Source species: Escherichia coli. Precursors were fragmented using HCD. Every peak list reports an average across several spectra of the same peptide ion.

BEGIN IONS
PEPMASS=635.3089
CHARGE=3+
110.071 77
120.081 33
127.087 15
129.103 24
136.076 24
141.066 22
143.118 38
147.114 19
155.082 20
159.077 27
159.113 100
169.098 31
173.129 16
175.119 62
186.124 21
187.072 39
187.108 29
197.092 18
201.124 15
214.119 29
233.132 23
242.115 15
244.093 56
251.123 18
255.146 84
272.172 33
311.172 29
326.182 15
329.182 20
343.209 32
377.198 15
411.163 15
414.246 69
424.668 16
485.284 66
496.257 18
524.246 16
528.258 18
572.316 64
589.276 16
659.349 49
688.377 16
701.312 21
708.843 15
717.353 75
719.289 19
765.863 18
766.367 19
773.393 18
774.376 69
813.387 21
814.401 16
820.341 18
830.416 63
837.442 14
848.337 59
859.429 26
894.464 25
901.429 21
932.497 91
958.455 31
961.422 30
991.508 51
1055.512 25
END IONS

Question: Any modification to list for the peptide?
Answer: Yes, record a sodium ion in place of a proton on E7.

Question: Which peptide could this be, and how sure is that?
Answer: ADGINPEELLGNSSAAAPR with a sodium ion in place of a proton (+21.982 Da); the site is not settled
Est. probability: 99%
Competing matches: -

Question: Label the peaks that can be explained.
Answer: 159.077 a2, 169.098 internal AP, 175.119 y1, 187.072 b2, 214.119 internal AAA, 244.093 b3, 255.146 y2-NH3, 272.172 y2, 311.172 internal AAAP, 326.182 y3-NH3, 343.209 y3, 414.246 y4, 485.284 y5, 572.316 y6, 659.349 y7, 708.843 y14-NH3²⁺, 717.353 y14²⁺, 765.863 y15-NH3²⁺, 766.367 y15-NH3²⁺ M+1, 773.393 y8, 774.376 y15²⁺, 813.387 y9-NH3, 814.401 y9-NH3 M+1, 820.341 a8, 830.416 y9, 848.337 b8, 859.429 y17²⁺, 961.422 b9